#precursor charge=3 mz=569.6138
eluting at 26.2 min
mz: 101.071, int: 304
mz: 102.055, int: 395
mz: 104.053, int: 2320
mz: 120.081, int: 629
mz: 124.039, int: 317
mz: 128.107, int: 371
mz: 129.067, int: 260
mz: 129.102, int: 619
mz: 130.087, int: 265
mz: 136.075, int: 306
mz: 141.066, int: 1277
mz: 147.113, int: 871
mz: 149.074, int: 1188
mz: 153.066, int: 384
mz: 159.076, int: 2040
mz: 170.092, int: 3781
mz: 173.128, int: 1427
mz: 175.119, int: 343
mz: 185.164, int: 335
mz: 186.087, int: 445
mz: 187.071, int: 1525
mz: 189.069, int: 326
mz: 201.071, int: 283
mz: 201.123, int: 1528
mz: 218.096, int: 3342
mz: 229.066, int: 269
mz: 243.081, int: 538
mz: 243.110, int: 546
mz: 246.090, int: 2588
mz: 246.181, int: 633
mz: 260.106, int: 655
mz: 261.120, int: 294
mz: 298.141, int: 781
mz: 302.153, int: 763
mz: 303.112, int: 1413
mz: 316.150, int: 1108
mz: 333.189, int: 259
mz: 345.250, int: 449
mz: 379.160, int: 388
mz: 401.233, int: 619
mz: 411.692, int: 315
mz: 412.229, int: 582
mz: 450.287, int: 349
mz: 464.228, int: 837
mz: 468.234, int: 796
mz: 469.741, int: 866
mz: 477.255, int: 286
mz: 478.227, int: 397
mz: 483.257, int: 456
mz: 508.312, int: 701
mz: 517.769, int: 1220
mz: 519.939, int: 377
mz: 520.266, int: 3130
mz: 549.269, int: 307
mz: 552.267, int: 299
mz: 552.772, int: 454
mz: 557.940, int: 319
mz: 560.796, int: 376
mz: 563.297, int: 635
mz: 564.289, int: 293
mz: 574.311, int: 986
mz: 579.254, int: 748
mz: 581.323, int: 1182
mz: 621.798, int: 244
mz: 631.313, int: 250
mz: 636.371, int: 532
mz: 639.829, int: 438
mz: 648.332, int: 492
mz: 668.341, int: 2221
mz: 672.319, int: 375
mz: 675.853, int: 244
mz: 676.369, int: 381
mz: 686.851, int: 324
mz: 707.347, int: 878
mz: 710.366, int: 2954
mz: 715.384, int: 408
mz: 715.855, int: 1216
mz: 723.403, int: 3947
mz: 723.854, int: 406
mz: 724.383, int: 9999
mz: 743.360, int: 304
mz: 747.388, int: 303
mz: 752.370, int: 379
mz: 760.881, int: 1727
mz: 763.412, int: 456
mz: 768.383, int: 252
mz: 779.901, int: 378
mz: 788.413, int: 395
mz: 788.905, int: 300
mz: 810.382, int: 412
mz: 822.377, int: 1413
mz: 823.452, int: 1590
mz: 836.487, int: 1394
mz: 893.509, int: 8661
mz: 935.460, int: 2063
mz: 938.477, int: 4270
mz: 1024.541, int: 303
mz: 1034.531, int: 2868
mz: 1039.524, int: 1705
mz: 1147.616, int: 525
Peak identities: 101.07 -> immonium Q | 102.06 -> immonium E | 104.05 -> immonium M | 159.08 -> a2 | 175.12 -> y1 | 187.07 -> b2 | 243.11 -> internal GQG | 302.15 -> internal GML | 333.19 -> y3 | 411.69 -> y7++ | 464.23 -> y4 | 468.23 -> y8++ | 517.77 -> y9++ | 574.31 -> y10++ | 579.25 -> y5 | 631.31 -> y11-NH3++ | 639.83 -> y11++ | 668.34 -> y12++ | 707.35 -> y6 | 723.85 -> y13-NH3++ | 752.37 -> y14-NH3++ | 760.88 -> y14++ | 822.38 -> y7 | 935.46 -> y8 | 1034.53 -> y9 | 1147.62 -> y10
Potential peptides:
  GEGQGMLVLDKDMSAR 99%
PTMs: none | Precursor mass error: +4.0 ppm | Share of listed intensity explained: 25% | Bond coverage: 12 of 15 | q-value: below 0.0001 | Species: Akkermansia muciniphila | Measured neutral mass: 1705.820 Da
Likely also present: NMGLSQYVVK/2 at m/z 569.80, with 147.11 -> y1 | 246.09 -> b2 | 246.18 -> y2 | 303.11 -> b3 | 345.25 -> y3 | 508.31 -> y4 | 636.37 -> y5 | 723.40 -> y6 | 836.49 -> y7 | 893.51 -> y8

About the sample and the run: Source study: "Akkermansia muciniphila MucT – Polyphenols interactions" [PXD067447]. Source species: Akkermansia muciniphila ATCC BAA-835. Conditions of this sample: strain: MucT (ATCC BAA-835); material: cells; medium: basal medium; treatment: vehicle control; time: 21 h. Proteins were digested with trypsin. For these measurements the instrument was Orbitrap Exploris 480 and fragmentation was done by HCD.